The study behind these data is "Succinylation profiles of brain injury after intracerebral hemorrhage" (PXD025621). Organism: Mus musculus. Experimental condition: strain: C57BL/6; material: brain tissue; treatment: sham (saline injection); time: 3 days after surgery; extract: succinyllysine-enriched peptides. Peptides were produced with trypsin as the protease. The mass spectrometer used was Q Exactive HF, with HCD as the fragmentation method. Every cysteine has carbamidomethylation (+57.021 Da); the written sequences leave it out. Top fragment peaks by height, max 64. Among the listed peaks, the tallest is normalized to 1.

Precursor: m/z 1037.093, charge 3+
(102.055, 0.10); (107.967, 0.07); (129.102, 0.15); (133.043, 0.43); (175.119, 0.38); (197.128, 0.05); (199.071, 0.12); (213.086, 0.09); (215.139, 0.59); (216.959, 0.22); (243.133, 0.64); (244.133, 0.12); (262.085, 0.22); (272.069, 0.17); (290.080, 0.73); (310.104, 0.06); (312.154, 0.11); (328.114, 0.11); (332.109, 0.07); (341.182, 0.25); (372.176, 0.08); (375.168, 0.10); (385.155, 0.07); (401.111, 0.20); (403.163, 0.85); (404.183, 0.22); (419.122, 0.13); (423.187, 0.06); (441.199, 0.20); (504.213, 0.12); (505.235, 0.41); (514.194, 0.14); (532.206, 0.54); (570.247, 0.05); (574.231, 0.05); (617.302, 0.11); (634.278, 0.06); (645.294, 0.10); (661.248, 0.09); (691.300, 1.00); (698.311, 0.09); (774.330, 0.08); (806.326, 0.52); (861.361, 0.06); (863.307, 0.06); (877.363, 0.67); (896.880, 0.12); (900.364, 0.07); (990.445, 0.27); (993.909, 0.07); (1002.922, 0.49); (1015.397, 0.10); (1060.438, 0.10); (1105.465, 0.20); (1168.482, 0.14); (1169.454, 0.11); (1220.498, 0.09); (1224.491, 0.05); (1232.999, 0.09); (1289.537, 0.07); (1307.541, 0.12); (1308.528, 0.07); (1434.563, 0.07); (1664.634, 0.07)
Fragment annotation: 175.119 = y1 +R | 404.183 = y4 +GGD | 505.235 = y5 +T | 634.278 = y6 +E | 691.300 = y7 +G | 806.326 = y8 +N(deam) | 877.363 = y9 +A | 990.445 = y10 +L | 1105.465 = y11 +D | 1220.498 = y12 +D | 1307.541 = y13 +S | 896.880 = y18++ | 1060.438 = y21++ +DPD | 1168.482 = y23++ +SE | 1232.999 = y24++ +E | 1289.537 = y25++ +L | 243.133 = b2 +LE | 403.163 = b3 +C | 532.206 = b4 +E | 645.294 = b5 +L | 774.330 = b6 +E | 861.361 = b7 +S | 1224.491 = y24-NH3++ | 385.155 = b3-H2O | 514.194 = b4-H2O | 993.909 = b18-H2O++ | 215.139 = a2 | 375.168 = a3 | 504.213 = a4 | 213.086 = DP internal | 262.085 = EC-CO internal | 272.069 = EC-H2O internal | 290.080 = EC internal | 328.114 = DPD internal | 332.109 = SED internal | 341.182 = PDK internal | 372.176 = ELE internal | 401.111 = ECE-H2O internal | 419.122 = ECE internal | 102.055 = imm. E | 133.043 = imm. C(cam)
Proposed peptide: LECELESEDPDKGGNESDDLAN(deam)GETGGDR, probability 99%
Modifications: deamidation on N22 | Chemical formula: C121H189N35O59S | Bond coverage: 19 of 28 | Precursor neutral mass: 3108.257 Da | Order not fixed by the main ion series: L1-E2, D9-D11, K12-E16, G26-D28